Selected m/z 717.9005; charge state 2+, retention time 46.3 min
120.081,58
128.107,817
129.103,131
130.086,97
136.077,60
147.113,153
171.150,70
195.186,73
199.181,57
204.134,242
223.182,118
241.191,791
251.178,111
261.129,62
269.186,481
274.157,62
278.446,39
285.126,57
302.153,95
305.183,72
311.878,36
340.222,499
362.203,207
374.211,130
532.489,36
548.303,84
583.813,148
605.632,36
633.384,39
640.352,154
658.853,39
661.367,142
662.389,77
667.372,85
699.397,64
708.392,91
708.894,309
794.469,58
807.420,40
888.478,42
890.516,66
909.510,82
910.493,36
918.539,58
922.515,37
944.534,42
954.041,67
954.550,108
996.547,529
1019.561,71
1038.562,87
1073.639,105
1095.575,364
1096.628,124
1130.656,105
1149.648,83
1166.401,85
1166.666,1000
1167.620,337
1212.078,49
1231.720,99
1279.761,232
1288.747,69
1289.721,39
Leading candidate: (ac)-LLAVSDRYLGTGK
Est. probability: 0.99
Modifications: acetylation on the N-terminus
Formula: C64H107N17O20
Explained intensity: 47%
Bonds covered: 7 of 12
Residues whose order the peaks leave open: V4-L9
Annotated peaks:
120.081,58 "?"
128.107,817 "a1"
129.103,131 "y1-H2O"
130.086,97 "y1-NH3"
136.077,60 "immonium Y"
147.113,153 "y1"
171.150,70 "?"
195.186,73 "?"
199.181,57 "?"
204.134,242 "y2"
223.182,118 "?"
241.191,791 "a2"
251.178,111 "b2-H2O"
261.129,62 "?"
269.186,481 "b2"
274.157,62 "?"
278.446,39 "?"
285.126,57 "?"
302.153,95 "?"
305.183,72 "y3"
311.878,36 "?"
340.222,499 "b3"
362.203,207 "y4"
374.211,130 "?"
532.489,36 "?"
548.303,84 "?"
583.813,148 "y11 2+"
605.632,36 "?"
633.384,39 "?"
640.352,154 "y12 2+"
658.853,39 "?"
661.367,142 "?"
662.389,77 "?"
667.372,85 "?"
699.397,64 "?"
708.392,91 "?"
708.894,309 "parent-H2O 2+"
794.469,58 "?"
807.420,40 "?"
888.478,42 "?"
890.516,66 "?"
909.510,82 "?"
910.493,36 "?"
918.539,58 "?"
922.515,37 "?"
944.534,42 "?"
954.041,67 "?"
954.550,108 "?"
996.547,529 "?"
1019.561,71 "?"
1038.562,87 "?"
1073.639,105 "?"
1095.575,364 "y10"
1096.628,124 "?"
1130.656,105 "?"
1149.648,83 "?"
1166.401,85 "?"
1166.666,1000 "?"
1167.620,337 "?"
1212.078,49 "?"
1231.720,99 "?"
1279.761,232 "?"
1288.747,69 "?"
1289.721,39 "?"

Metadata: In terms of species, the sample is from Homo sapiens. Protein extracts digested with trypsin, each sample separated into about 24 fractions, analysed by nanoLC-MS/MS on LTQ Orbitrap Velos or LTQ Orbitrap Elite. The enzyme used for digestion was trypsin. Fragmentation by HCD.